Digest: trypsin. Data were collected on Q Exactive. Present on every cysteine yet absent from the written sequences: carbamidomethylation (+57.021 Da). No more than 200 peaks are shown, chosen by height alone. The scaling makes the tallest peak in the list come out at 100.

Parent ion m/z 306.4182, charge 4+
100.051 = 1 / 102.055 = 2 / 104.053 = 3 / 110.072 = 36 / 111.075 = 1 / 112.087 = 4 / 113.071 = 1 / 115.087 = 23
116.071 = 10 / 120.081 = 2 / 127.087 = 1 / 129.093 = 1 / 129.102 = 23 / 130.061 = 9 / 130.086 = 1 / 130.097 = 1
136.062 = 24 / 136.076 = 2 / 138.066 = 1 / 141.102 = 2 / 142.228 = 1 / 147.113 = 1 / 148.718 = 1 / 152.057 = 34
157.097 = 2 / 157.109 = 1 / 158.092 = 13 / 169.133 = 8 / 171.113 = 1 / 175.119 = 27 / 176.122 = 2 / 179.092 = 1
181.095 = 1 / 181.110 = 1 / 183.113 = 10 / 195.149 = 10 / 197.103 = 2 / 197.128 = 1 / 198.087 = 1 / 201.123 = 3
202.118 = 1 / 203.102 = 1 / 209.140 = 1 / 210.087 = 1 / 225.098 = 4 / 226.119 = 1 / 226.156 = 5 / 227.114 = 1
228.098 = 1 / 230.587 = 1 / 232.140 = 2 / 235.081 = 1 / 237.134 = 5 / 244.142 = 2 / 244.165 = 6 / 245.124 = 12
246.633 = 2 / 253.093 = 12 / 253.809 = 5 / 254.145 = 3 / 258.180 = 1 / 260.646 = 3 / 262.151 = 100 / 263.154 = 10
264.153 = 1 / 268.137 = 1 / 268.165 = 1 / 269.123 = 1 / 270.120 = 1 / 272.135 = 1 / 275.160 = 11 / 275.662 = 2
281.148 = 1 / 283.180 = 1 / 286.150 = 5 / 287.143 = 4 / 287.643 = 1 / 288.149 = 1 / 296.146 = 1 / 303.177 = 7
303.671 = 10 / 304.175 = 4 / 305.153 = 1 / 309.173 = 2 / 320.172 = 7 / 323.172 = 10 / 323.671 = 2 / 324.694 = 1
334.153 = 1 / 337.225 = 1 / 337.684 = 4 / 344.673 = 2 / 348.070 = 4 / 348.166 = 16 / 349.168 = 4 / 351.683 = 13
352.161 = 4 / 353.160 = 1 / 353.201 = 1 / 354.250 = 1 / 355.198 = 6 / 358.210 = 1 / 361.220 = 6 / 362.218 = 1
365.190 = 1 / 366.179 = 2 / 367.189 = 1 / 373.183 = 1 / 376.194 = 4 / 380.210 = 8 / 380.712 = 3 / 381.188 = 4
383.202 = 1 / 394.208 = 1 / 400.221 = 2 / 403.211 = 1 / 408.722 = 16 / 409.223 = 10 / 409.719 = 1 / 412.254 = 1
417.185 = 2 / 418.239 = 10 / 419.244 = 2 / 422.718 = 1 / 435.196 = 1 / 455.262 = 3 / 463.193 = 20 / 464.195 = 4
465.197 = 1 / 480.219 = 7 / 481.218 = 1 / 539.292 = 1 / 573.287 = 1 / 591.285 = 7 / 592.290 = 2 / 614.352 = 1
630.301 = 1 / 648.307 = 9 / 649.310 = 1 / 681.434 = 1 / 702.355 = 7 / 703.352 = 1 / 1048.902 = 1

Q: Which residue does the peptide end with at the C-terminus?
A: R, that is, arginine.

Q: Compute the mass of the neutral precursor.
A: Multiplying (m/z − 1.00728) by 4 gives a neutral mass of 1221.644 Da.

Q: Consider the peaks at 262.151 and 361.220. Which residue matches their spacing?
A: The observed gap, 99.069, agrees with the residue mass of valine (V), 99.068.

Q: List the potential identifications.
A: EVHDKPVGVSR - near certain

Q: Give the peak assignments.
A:
102.055: a(1)
110.072: H immonium
111.075: H immonium M+1
112.087: R-NH3 immonium
157.109: y(1)-H2O
158.092: y(1)-NH3
175.119: y(1)
176.122: y(1) M+1
181.110: y(3)++
201.123: a(2)
244.142: y(2)-H2O
245.124: y(2)-NH3
262.151: y(2)
263.154: y(2) M+1
296.146: b(5)-H2O++
344.673: b(6)-H2O++
348.166: b(3)-H2O
349.168: b(3)-H2O M+1
352.161: internal VHD
361.220: y(3)
366.179: b(3)
381.188: internal HDK
394.208: b(7)-H2O++
403.211: b(7)++
418.239: y(4)
419.244: y(4) M+1
422.718: b(8)-H2O++
463.193: b(4)-H2O
464.195: b(4)-H2O M+1
465.197: b(4)-H2O M+2
591.285: b(5)-H2O
592.290: b(5)-H2O M+1
614.352: y(6)

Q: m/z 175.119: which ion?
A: The identity of the m/z 175.119 peak is y(1): the last residue (R), charge 1+.

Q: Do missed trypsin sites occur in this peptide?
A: None present.

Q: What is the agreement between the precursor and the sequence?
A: With a calculated m/z of 306.4189, the error comes to -2.4 ppm.